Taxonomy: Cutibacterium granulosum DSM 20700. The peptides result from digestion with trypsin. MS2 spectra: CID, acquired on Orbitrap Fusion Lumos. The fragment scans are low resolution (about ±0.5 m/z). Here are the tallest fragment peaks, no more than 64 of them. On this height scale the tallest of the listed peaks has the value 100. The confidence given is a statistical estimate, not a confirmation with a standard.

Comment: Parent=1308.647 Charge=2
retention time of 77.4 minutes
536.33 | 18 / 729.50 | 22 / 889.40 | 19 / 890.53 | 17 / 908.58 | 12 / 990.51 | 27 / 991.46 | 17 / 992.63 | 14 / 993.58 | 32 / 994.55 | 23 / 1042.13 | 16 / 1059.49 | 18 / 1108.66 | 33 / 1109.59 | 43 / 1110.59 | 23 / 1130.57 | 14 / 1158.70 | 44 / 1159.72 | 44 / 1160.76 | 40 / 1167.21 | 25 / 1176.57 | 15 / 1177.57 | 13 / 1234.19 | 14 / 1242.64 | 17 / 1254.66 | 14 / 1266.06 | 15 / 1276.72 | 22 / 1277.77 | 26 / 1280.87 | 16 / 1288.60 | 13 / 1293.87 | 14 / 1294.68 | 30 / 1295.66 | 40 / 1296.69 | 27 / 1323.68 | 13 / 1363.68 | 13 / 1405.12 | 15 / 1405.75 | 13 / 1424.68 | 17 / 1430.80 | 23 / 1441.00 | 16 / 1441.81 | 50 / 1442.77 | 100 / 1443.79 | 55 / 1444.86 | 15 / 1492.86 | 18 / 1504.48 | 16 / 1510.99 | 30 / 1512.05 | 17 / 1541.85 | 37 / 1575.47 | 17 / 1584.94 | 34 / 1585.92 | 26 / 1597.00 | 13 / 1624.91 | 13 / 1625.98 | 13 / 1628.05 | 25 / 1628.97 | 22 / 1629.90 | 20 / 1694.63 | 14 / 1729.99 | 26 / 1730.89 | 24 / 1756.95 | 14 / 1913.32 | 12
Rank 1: AYAAAIEQATSVFWNGPM(+15.99)GVFEIK - very likely
Formula: C121H178N28O35S
Backbone bonds with an ion: 6 of 23
Protein match: Phosphoglycerate kinase (pgk, U1F9C7)
Species: Cutibacterium granulosum
Observed mass: 2615.279 Da
Peak identities:
m/z 536.33: y4
m/z 993.58: y9
m/z 1293.87: y11
m/z 889.40: b9
m/z 990.51: b10
m/z 1176.57: b12
m/z 1323.68: b13
m/z 1059.49: b11-H2O
m/z 1158.70: b12-H2O
m/z 1492.86: b14-NH3
m/z 991.46: b10 13C
m/z 994.55: y9 13C
m/z 1177.57: b12 13C